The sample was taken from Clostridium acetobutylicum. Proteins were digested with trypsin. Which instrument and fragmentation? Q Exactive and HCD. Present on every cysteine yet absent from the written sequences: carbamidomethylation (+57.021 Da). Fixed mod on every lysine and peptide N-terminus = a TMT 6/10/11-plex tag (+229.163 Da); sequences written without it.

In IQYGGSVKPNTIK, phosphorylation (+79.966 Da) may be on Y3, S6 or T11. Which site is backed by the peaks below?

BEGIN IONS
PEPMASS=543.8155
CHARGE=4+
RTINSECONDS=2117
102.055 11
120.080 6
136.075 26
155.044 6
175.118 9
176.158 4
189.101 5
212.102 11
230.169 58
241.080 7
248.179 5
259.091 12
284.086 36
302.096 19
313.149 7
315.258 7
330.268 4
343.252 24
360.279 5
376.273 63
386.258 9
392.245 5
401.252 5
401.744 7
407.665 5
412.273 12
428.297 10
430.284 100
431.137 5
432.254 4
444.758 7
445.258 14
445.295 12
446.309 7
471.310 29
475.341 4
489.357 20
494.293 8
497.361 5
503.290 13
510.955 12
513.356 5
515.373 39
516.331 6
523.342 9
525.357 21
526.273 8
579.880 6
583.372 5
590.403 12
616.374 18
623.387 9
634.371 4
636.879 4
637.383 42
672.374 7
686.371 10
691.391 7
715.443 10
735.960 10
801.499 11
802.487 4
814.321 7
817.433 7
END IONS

The site that agrees with b3 at 634.371 and b4 at 691.391 is S6 and not Y3. Judged by y3 at 590.403, b8 2+ at 686.371 and y5 at 801.499, the fit is to S6 and not to T11. S6 is the modified position, so the peptide reads IQYGGS(+79.97)VKPNTIK.

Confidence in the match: 0.99
Explained peaks:
- imm. Y, 136.075
- intact tag, 230.169
- int PNT, 313.149
- a1, 315.258
- b1, 343.252
- y1, 376.273
- y5-H2O 2+, 392.245
- y5 2+, 401.252
- b2, 471.310
- y2, 489.357
- y6 2+, 579.880
- y3, 590.403
- b3, 634.371
- b8-H3PO4 2+, 637.383
- b8 2+, 686.371
- b4, 691.391
- y5, 801.499
- b6-H3PO4, 817.433